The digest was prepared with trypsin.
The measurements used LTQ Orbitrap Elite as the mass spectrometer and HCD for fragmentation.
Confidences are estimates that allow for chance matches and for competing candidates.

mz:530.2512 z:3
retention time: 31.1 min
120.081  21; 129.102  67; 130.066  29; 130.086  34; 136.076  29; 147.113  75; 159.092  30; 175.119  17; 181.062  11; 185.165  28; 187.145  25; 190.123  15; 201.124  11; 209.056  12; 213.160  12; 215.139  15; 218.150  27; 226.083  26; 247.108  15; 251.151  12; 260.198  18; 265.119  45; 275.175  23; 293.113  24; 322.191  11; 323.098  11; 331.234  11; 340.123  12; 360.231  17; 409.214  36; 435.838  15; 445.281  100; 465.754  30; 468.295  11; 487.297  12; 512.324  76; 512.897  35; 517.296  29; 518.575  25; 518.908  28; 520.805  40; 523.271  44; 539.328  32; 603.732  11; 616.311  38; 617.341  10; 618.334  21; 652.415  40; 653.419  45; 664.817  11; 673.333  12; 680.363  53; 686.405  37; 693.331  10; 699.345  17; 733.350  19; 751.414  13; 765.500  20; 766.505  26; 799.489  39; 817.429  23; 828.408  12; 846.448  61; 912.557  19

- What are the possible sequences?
  ENNWDLHYGEIAK
Certainty: near certain, 99%

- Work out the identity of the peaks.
  129.102 -> y1-H2O+, 130.086 -> y1-NH3+, 136.076 -> immonium Y, 147.113 -> y1+, 159.092 -> immonium W, 201.124 -> y2-NH3+, 218.150 -> y2+, 226.083 -> b2-H2O+, 331.234 -> y3+, 340.123 -> b3-H2O+, 409.214 -> y7++, 465.754 -> y8++, 517.296 -> y5+, 523.271 -> y9++, 616.311 -> y10++, 664.817 -> y11-NH3++, 673.333 -> y11++, 680.363 -> y6+, 817.429 -> y7+